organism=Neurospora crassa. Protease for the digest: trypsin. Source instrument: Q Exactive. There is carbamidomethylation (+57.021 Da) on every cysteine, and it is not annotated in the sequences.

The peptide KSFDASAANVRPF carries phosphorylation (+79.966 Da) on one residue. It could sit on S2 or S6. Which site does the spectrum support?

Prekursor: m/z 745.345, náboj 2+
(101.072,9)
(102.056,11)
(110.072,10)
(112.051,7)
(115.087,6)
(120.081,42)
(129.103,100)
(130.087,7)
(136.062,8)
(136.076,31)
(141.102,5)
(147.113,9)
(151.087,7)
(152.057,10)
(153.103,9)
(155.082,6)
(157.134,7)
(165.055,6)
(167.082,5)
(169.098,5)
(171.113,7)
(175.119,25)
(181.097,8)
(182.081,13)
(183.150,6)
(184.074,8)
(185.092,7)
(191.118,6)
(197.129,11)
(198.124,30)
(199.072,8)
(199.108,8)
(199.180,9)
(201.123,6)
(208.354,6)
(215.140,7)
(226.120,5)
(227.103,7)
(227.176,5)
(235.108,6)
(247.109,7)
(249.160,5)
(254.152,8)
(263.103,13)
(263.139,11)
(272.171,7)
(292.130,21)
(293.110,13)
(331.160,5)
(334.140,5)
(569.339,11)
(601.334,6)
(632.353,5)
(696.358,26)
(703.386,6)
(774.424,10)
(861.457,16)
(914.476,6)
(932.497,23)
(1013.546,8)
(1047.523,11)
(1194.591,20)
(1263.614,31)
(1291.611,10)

It is S2, and not S6, that fits y8+ at 861.457, y9+ at 932.497 and y11+ at 1194.591. Answer: S2 (KS[Phospho]FDASAANVRPF).

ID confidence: 99%
Ions assigned:
  120.08 immonium F
  198.12 b2-H3PO4+
  263.14 y2+
  334.14 internal-FDA
  632.35 y5+
  696.36 precursor-H3PO4++
  703.39 y6+
  774.42 y7+
  861.46 y8+
  914.48 y9-H2O+
  932.50 y9+
  1047.52 y10+
  1194.59 y11+
  1263.61 y12-H3PO4+